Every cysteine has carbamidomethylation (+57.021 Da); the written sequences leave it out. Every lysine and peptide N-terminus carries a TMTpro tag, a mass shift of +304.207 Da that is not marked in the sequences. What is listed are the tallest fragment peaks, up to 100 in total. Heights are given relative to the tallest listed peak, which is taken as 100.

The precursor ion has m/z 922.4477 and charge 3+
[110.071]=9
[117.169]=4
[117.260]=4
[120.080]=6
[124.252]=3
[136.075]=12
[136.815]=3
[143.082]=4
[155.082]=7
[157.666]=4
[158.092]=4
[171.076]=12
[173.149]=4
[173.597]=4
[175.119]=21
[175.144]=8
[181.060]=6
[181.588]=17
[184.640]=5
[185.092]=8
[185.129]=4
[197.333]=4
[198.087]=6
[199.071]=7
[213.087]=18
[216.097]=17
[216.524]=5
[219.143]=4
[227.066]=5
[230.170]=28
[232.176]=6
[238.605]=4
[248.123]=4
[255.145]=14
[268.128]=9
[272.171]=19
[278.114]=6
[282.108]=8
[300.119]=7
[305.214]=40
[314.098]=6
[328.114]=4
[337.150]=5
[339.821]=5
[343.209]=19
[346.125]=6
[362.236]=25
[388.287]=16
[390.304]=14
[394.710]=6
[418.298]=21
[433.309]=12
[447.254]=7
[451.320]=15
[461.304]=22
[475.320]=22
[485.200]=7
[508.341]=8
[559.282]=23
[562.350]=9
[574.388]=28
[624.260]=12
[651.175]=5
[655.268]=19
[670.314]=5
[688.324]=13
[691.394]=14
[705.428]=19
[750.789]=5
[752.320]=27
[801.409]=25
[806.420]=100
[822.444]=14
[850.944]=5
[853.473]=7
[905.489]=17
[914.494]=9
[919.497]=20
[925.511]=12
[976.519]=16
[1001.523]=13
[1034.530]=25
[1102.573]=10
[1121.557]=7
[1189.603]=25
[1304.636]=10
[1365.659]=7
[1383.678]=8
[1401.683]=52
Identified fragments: y1 +R at 175.119 | y2 +P at 272.171 | y3 +A at 343.209 | y5 +SE at 559.282 | y6 +E at 688.324 | y7 +L at 801.409 | y8 +L at 914.494 | y9 +S at 1001.523 | y10 +T at 1102.573 | y11 +S at 1189.603 | y12 +D at 1304.636 | y13 +P at 1401.683 | b1 +L at 418.298 | b2 +G at 475.320 | b3 +S at 562.350 | b4 +E at 691.394 | b5 +D at 806.420 | b6 +V at 905.489 | b7 +E at 1034.530 | b8 +S at 1121.557 | y1-NH3 at 158.092 | y2-NH3 at 255.145 | y6-H2O at 670.314 | y13-H2O at 1383.678 | a1 at 390.304 | int. DP-CO at 185.092 | int. SQ-H2O at 198.087 | int. DP at 213.087 | int. SQ at 216.097 | int. PDS-H2O at 282.108 | int. PDS at 300.119 | int. DPD at 328.114 | int. ESE at 346.125 | whole tag at 305.214
Peptide: LGSEDVESQDPDSTSLLESEAPR (0.99)
Mods: only the fixed ones
Theoretical neutral mass: 2764.3211 Da
Error: +0.1 ppm
Explained intensity: 54%

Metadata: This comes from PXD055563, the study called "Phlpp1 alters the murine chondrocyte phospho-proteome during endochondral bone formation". Material from Mus musculus was analysed. Recorded for this sample: material: chondrocytes; extract: total protein (unenriched); fraction: 06. Enzymatic digestion was performed using trypsin. Measurements were performed with Orbitrap Fusion Lumos as the instrument.